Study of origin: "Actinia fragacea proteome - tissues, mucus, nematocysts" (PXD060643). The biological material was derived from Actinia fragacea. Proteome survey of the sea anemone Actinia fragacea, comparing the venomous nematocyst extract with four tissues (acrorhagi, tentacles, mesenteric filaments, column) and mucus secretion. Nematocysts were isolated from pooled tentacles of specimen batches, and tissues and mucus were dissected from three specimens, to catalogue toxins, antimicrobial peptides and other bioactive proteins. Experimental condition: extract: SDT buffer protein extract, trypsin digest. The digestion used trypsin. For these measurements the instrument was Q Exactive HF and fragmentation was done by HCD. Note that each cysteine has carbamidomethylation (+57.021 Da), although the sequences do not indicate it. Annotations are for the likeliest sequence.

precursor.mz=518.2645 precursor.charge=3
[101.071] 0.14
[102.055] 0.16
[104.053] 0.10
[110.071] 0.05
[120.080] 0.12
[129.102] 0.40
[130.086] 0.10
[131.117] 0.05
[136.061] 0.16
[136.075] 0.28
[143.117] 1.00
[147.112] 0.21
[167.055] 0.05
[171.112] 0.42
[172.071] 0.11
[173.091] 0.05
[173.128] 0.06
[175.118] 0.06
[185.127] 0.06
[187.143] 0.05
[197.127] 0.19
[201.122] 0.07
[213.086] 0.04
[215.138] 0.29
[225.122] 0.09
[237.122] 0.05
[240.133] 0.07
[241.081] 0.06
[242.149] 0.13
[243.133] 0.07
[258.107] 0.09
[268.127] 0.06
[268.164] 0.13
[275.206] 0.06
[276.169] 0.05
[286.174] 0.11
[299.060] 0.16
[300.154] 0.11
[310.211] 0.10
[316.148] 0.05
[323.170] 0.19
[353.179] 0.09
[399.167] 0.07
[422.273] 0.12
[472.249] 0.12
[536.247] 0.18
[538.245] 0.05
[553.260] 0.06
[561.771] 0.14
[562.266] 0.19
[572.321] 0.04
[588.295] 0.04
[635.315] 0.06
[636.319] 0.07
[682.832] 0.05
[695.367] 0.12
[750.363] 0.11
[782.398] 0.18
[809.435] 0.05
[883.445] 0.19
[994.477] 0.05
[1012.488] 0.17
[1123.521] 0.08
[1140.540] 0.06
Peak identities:
- 147.112: y1 +K
- 275.206: y2 +K
- 422.273: y3 +F
- 695.367: y6 +GTD
- 782.398: y7 +S
- 883.445: y8 +T
- 1012.488: y9 +E
- 1140.540: y10 +Q
- 171.112: b2 +GL
- 300.154: b3 +E
- 129.102: y1-H2O
- 130.086: y1-NH3
- 994.477: y9-H2O
- 1123.521: y10-NH3
- 561.771: y10-H2O 2+
- 562.266: y10-NH3 2+
- 682.832: y12-H2O 2+
- 143.117: a2
- 215.138: int. LE-CO
- 225.122: int. LE-H2O
- 242.149: int. IQ
- 243.133: int. LE
- 258.107: int. QE
- 276.169: int. FK
- 101.071: Q immonium
- 102.055: E immonium
- 120.080: F immonium
Putative IDs:
#1 GLEIQETSGTDFKK, 99%
Modified residues: none
Theoretical neutral mass: 1551.7781 Da
From protein: Serine hydroxymethyltransferase (LOC116294984, A0A6P8HQA2)
Position in protein: 424-437
Cleavage: one end was not made by the enzyme